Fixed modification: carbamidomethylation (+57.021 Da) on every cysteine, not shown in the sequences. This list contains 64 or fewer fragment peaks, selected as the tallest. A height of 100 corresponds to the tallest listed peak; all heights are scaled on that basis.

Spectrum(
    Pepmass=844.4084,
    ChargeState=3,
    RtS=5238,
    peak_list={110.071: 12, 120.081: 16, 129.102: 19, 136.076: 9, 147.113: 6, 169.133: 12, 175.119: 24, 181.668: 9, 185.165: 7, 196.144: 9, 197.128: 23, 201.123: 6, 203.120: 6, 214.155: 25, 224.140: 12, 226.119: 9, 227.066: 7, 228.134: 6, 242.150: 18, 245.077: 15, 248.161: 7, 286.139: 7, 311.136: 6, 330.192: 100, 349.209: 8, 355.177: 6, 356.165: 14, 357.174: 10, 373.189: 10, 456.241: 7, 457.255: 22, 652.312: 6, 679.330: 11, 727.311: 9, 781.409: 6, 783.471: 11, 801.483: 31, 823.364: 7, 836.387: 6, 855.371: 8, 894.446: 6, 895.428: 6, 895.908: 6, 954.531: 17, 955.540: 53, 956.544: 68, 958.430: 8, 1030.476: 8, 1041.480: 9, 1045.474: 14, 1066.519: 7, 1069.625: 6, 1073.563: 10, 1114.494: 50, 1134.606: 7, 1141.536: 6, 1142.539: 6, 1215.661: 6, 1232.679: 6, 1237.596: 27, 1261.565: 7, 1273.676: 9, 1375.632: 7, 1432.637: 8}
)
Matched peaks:
- y1+ +K, 147.113
- y2+ +T, 248.161
- y3+ +T, 349.209
- y6+ +SMC, 727.311
- y7+ +Q, 855.371
- y9+ +SV, 1041.480
- y11+ +PV, 1237.596
- y17++, 895.428
- y20++ +GNV, 1030.476
- b2+ +QL, 242.150
- b3+ +M, 373.189
- b22++, 1142.539
- y1-H2O+, 129.102
- b2-H2O+, 224.140
- b3-H2O+, 355.177
- b3-NH3+, 356.165
- b8-H2O+, 781.409
- b18-NH3++, 894.446
- a2+, 214.155
- Imm-H, 110.071
Best candidate: QLMVGNVGVGSDHPVSVQSMCTTK (90%)
Monoisotopic mass: 2530.1978 Da
Mass error: +2.2 ppm
Backbone bonds with an ion: 11 of 23
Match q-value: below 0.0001
Protein's organism: Mycobacterium tuberculosis
Neutral mass: 2530.203 Da
Residues the ladder does not order: Q1-L2, G5-V7, G8-H13, P14-V15, S16-V17, S19-C21

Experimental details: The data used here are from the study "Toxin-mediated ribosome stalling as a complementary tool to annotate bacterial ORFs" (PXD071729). In terms of species, the sample is from Mycobacterium tuberculosis H37Rv. The enzyme used for digestion was trypsin. Instrument: Orbitrap Eclipse.